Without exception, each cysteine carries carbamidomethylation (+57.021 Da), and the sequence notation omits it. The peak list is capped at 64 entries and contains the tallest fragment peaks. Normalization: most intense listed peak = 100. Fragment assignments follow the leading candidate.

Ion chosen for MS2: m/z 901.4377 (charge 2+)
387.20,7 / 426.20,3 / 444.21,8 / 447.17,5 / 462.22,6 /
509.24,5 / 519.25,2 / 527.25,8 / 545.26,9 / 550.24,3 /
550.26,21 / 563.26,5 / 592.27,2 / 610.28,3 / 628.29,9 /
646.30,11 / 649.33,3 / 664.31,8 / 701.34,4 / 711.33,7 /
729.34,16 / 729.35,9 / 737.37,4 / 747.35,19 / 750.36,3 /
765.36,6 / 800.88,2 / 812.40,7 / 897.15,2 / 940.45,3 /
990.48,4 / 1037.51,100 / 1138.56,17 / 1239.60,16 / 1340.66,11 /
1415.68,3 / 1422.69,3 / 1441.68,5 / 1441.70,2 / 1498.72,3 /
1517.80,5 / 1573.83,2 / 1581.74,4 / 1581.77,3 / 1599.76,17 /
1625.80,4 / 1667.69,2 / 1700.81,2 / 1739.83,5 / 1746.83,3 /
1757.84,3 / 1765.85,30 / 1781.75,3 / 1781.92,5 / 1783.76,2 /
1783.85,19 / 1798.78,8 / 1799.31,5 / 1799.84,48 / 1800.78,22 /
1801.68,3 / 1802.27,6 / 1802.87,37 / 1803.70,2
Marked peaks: 387.20 y3 +PDR, 550.26 y4 +Y, 649.33 y5 +V, 812.40 y6 +Y, 940.45 y8 +GA, 1037.51 y9 +P, 519.25 y9 2+, 1138.56 y10 +T, 1239.60 y11 +T, 1340.66 y12 +T, 1441.70 y13 +T, 1498.72 y14 +G, 1599.76 y15 +T, 1700.81 y16 +T, 462.22 b5, 563.26 b6 +T, 664.31 b7 +T, 765.36 b8 +T, 990.48 b11 +PGA, 1415.68 b14 +YVY, 1581.77 y15-H2O, 444.21 b5-H2O, 545.26 b6-H2O, 646.30 b7-H2O, 747.35 b8-H2O, 737.37 a8
Best candidate: TTTGTTTTPGAYVYPDR (99%)
PTMs: none | Formula: C78H120N20O29 | Matched intensity: 49% | Cleavages seen: 13 of 16 | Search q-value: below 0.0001 | From protein: HmuY protein (D1632_13140, A0A3M7L735) | Position in protein: 318-334 | Order not shown by the fragments: G10-A11, P15-R17

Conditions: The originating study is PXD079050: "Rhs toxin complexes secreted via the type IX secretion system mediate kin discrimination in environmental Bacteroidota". Organism: Chryseobacterium nematophagum. Conditions of this sample: material: culture supernatant (secreted proteins); time: overnight culture; extract: TCA precipitation. Digestion of the proteins employed trypsin. The instrument was timsTOF HT.